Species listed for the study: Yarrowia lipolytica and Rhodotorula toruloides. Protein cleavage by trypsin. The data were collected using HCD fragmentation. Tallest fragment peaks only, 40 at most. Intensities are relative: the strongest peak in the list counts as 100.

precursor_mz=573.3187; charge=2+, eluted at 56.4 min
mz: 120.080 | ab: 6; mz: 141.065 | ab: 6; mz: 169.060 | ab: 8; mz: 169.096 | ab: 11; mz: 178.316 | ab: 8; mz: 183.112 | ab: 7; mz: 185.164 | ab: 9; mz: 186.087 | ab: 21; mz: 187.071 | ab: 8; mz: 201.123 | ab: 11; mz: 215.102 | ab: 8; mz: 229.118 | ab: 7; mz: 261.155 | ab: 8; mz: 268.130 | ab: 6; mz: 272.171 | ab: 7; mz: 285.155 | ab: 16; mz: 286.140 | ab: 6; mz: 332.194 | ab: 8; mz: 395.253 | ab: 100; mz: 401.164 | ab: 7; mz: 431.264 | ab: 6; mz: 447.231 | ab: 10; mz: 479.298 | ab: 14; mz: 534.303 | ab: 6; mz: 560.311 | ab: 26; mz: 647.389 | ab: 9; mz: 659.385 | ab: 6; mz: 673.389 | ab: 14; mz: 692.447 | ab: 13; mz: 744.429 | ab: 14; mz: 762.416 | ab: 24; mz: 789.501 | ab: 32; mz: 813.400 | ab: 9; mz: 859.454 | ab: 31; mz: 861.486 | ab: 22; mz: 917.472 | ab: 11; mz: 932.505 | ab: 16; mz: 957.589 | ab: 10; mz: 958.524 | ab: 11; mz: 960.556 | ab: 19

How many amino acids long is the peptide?
Peptide length = 10 residues.

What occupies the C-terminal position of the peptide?
R, that is, arginine.

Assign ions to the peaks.
mz,ion
169.060,b2-NH3
186.087,b2
268.130,b3-NH3
272.171,y2
285.155,b3
534.303,y4
647.389,y5
762.416,y6
861.486,y7
960.556,y8

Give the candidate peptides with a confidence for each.
1) GQVVDLYVPR	0.99

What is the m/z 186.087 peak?
You are looking at b2 at m/z 186.087, which corresponds to the first 2 residues (GQ), charge 1+.